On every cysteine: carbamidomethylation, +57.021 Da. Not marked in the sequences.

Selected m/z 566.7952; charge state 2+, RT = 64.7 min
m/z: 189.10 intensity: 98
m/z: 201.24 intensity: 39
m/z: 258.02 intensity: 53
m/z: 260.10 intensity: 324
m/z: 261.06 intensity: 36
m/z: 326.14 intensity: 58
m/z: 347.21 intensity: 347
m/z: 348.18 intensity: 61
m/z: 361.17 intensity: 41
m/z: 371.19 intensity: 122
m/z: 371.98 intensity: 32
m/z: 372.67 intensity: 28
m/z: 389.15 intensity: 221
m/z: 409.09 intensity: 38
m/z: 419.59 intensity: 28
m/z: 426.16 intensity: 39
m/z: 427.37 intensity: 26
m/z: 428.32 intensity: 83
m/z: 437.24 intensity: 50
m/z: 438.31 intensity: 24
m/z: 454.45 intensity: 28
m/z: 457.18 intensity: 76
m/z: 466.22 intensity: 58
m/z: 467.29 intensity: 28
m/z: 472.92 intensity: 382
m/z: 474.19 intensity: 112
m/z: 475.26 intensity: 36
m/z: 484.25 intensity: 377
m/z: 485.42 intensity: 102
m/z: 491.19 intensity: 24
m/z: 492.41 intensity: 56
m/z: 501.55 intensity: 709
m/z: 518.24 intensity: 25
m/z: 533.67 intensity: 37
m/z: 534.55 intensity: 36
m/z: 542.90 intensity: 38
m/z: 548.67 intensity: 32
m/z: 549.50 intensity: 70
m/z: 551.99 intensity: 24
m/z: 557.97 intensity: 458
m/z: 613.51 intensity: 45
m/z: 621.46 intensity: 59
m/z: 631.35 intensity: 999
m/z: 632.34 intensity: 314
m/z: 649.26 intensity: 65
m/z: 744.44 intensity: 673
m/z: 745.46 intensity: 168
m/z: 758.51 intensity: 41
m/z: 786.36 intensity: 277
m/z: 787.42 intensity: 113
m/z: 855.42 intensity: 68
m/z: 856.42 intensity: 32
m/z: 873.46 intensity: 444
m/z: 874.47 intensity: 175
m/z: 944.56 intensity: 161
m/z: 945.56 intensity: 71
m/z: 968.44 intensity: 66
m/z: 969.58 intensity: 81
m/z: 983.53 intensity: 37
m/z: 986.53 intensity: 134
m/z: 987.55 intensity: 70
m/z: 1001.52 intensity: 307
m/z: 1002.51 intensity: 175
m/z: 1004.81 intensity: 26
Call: MGAEIFHSLK (near certain)
Mass error: +1.0 ppm | Matched intensity: 85% | Cleavages seen: 8 of 9 | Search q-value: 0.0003 | Taxon: Thermaerobacillus caldiproteolyticus | Precursor neutral mass: 1131.576 Da
Explained peaks: 189.10 = b2, 260.10 = b3 or y2, 347.21 = y3, 361.17 = a4, 371.19 = b4-18, 372.67 = y6^2+, 389.15 = b4, 428.32 = y7-18^2+ or b8-18^2+, 466.22 = y4-18, 472.92 = y8^2+, 474.19 = a5, 484.25 = y4, 485.42 = y4 M+1, 501.55 = y9^2+, 557.97 = p-18^2+, 631.35 = y5, 632.34 = y5 M+1, 649.26 = b6, 744.44 = y6, 745.46 = y6 M+1, 786.36 = b7, 787.42 = b7 M+1, 873.46 = y7, 874.47 = y7 M+1, 944.56 = y8, 945.56 = y8 M+1, 968.44 = b9-18, 983.53 = y9-18, 986.53 = b9, 987.55 = b9 M+1, 1001.52 = y9, 1002.51 = y9 M+1

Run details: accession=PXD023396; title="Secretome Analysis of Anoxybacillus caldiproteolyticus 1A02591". Organism of origin: Thermaerobacillus caldiproteolyticus. Sample details: strain: 1A02591; material: culture supernatant (secretome); medium: casein medium (0.3% casein, 0.2% yeast extract, artificial seawater, pH 7.5); time: 12 h growth at 55°C; extract: TCA/acetone precipitated proteins, trypsin digest; genome: JAEILW000000000. Proteolysis was carried out with trypsin. Recorded with CID fragmentation (instrument: LTQ Orbitrap Elite). Expect fragment mass errors of up to 0.5 m/z.